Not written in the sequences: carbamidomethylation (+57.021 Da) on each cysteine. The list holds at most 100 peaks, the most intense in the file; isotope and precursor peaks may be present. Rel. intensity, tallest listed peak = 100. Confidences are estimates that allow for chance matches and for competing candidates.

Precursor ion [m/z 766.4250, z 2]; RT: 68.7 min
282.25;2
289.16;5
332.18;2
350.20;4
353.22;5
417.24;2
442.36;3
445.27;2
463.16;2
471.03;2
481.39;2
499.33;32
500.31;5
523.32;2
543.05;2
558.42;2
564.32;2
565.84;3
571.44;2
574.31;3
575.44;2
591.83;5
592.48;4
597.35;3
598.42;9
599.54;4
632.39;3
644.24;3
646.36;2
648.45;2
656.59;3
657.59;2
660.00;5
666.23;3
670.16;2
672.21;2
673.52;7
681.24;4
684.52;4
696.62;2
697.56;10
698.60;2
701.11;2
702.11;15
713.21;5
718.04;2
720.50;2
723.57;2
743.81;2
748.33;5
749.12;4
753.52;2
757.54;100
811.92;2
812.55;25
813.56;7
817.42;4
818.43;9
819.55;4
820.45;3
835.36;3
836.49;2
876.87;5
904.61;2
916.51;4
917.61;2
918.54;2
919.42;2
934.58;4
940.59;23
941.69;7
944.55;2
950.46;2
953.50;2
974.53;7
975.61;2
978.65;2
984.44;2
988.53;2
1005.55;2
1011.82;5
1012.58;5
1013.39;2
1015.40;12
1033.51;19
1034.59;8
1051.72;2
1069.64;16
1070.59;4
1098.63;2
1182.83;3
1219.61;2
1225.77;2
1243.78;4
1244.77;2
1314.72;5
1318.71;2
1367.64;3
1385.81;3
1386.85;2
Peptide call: EGYLEKDVVPIAAK, probability 99%
Modified residues: none | Molecular formula: C70H114N16O22 | Monoisotopic mass: 1530.8294 Da | Precursor error: +4.0 ppm | Bonds covered: 10 of 13 | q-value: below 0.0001 | Source protein: DUF2188 domain-containing protein (NWMN_2406, A0A0H3KIU5) | Species: Staphylococcus aureus | Measured neutral mass: 1530.835 Da | Residues whose order the peaks leave open: G2-Y3, P10-I11, A13-K14
Annotated peaks:
289.16 y3
350.20 b3
445.27 b4-H2O
463.16 b4
499.33 y5
500.31 y5 M+1
574.31 b5-H2O
591.83 y11 2+
598.42 y6
599.54 y6 M+1
697.56 y7
698.60 y7 M+1
702.11 y13 2+
720.50 b6
757.54 p-H2O 2+
812.55 y8
813.56 y8 M+1
817.42 b7-H2O
818.43 b7-NH3
819.55 b7-NH3 M+1
835.36 b7
836.49 b7 M+1
916.51 b8-H2O
917.61 b8-H2O M+1
934.58 b8
940.59 y9
941.69 y9 M+1
1005.55 a9
1015.40 b9-H2O
1033.51 b9
1034.59 b9 M+1
1069.64 y10
1070.59 y10 M+1
1182.83 y11
1243.78 b11
1244.77 b11 M+1
1314.72 b12
1367.64 b13-H2O

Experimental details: Material from Staphylococcus aureus subsp. aureus str. Newman was analysed. Sample conditions: strain: Newman; material: cells; medium: chemically defined medium without methionine; treatment: methionine addition after methionine deprivation; dose: 10 mM methionine; time: 240 min after methionine addition; method: Orbitrap Elite, label-free. Cleaved with trypsin. The peptide ions were fragmented by CID. Expect fragment mass errors of up to 0.5 m/z.